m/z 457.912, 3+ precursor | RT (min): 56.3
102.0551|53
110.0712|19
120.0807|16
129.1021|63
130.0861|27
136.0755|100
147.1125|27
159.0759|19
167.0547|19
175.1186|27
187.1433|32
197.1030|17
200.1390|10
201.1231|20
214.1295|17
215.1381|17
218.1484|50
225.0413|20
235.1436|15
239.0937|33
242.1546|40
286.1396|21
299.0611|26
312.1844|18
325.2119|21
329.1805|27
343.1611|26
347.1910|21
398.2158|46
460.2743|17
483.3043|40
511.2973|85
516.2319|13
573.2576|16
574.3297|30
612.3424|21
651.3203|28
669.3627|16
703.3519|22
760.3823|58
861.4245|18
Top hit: GRPSLTGENLEAK
Confidence in the match: 99%
Other contenders: none found
PTMs: none
Molecular formula: C57H98N18O21
Explained intensity: 60%
Bond coverage: 9 of 12
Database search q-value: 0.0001
Protein match: Uncharacterized protein KIAA1671 (KIAA1671, Q9BY89)
Location: 1438-1450
Organism: Homo sapiens
Neutral mass: 1370.714 Da
Residues the ladder does not order: G1-R2, P3-S4, E8-N9
Interpreted peaks:
Imm-E	102.06
y1-H2O+	129.10
y1-NH3+	130.09
y1+	147.11
int(TG)	159.08
int(LT-CO)	187.14
b2-NH3+	197.10
y2-H2O+	200.14
y2-NH3+	201.12
b2+	214.13
int(LT)	215.14
y2+	218.15
y3-H2O+	329.18
y3+	347.19
b4+	398.22
y4+	460.27
a5+	483.30
b5+	511.30
b6+	612.34
b7+	669.36
y6+	703.35
y7+	760.38
y8+	861.42

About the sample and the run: Biological source: Homo sapiens. Sample details: strain: MiaPaCa-2; material: cell lysate immunoprecipitate; genotype: GFP-NUPR1 overexpression; treatment: glucose starvation; time: 24 h; extract: anti-GFP immunoprecipitation (GFP-Trap). The protein sample was treated with trypsin for digestion. For these measurements the instrument was Q Exactive Plus and fragmentation was done by HCD.